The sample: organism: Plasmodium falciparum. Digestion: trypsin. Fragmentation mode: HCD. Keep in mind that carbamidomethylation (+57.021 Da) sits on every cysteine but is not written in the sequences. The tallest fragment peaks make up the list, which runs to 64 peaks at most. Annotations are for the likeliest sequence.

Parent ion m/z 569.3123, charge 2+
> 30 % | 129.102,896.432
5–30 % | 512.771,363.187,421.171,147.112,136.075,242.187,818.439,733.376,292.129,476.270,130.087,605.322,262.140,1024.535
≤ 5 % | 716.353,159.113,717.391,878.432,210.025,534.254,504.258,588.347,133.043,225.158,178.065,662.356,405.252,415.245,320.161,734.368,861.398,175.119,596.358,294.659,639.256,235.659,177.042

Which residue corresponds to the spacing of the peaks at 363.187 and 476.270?
A residue mass of 113.084, that of leucine or isoleucine (L/I), matches the observed gap of 113.083.

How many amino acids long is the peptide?
9 residues in total.

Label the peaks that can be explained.
ion	m/z
y1-H2O	129.102
y1-NH3	130.087
imm Y	136.075
y1	147.112
b2-NH3	225.158
b2	242.187
y2	262.140
internal-YQ	292.129
y3	363.187
b3	405.252
internal-YQE	421.171
y4	476.270
y8-NH3 2+	504.258
y8 2+	512.771
internal-YQEI	534.254
y5	605.322
b5	662.356
y6-NH3	716.353
y6	733.376
y7-H2O	878.432
y7	896.432
y8	1024.535

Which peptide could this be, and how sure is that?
{"IKYQEITDK": "secure, 99%"}

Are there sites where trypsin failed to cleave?
Missed after K2; count 1.